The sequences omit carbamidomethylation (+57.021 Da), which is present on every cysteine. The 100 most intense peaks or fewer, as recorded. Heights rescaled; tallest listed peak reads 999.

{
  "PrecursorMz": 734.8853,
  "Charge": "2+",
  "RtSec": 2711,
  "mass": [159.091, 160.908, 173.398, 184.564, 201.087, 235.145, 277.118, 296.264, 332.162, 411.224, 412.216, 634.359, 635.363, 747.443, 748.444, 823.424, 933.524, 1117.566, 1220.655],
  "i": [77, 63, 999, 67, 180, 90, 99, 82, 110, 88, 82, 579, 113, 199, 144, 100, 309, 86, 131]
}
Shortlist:
* FTTWWIPGVSFK - probable
Modified residues: none | Molecular formula: C75H101N15O16 | Monoisotopic mass: 1467.7551 Da | Mass error: +0.7 ppm | Share of listed intensity explained: 46% | Organism: Ferrimicrobium acidiphilum | Precursor neutral mass: 1467.756 Da
Ions assigned:
159.091  W immonium
332.162  b3-H2O+
634.359  y6+
635.363  y6+ iso1
747.443  y7+
748.444  y7+ iso1
933.524  y8+
1220.655  y10+

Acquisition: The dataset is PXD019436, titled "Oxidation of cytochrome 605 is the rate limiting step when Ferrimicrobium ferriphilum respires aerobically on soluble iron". The sample is from Ferrimicrobium acidiphilum DSM 19497. Sample details: run type: fraction series; strain: DSM 19497; material: cells; fraction: basic reverse phase fraction 08. The digest was prepared with trypsin. These are HCD spectra acquired on Orbitrap Fusion.